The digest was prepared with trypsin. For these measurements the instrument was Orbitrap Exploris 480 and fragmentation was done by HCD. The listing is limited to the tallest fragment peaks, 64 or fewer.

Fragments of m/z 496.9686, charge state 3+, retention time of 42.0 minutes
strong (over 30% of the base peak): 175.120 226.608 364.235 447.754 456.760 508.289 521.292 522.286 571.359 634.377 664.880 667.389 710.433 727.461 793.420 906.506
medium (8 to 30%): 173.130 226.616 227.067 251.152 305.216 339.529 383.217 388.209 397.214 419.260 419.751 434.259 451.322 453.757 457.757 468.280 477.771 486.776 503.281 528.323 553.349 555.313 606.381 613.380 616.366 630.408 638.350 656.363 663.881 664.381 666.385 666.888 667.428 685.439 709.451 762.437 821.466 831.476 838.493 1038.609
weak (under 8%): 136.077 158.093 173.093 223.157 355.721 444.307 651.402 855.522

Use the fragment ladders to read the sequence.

A neutral mass of 1487.884 Da follows from the precursor at m/z 496.9686 with charge 3+.

Reading the y ions from the C-terminus, with water plus a proton (19.018) as the start:
y1 175.120: +156.102 = R
y3 444.307: +269.187 = tentatively L/I + R, order unknown
y5 630.408: +186.101 = tentatively S + V, order unknown
y6 727.461: +97.053 = P
y7 855.522: +128.061 = Q
The whole peptide (MH+) lies 633.37 above the last y ion, matching residues not identified by this step

b-ion ladder, read starting at the N-terminus, from a single proton (1.007):
b1 434.259: +433.252 = E with the terminal +304.21
b2 521.292: +87.033 = S
b3 634.377: +113.085 = L/I
b4 762.437: +128.060 = Q

These steps get as far as (+304.21)-ESLQP<gap 186.101><gap 269.187>R, leaving the gaps open. I and L are not distinguished.

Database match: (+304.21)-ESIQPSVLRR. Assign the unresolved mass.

186.101: SV, 186.100 by calculation
269.187: LR, 269.185 by calculation
The peptide's calculated mass is 1487.874 Da.

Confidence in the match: near certain
Annotation:
y1-NH3: 158.09
y1: 175.12
whole tag: 305.22
y6-NH3++: 355.72
y6++: 364.24
y7-H2O++: 419.26
y7-NH3++: 419.75
b1: 434.26
y3: 444.31
b2-H2O: 503.28
b2: 521.29
y9++: 528.32
int PSVLR: 553.35
a3: 606.38
y5-NH3: 613.38
b3-H2O: 616.37
y5: 630.41
b3: 634.38
y6-H2O: 709.45
y6-NH3: 710.43
y6: 727.46
b4: 762.44
y7-NH3: 838.49
y7: 855.52
y9-NH3: 1038.61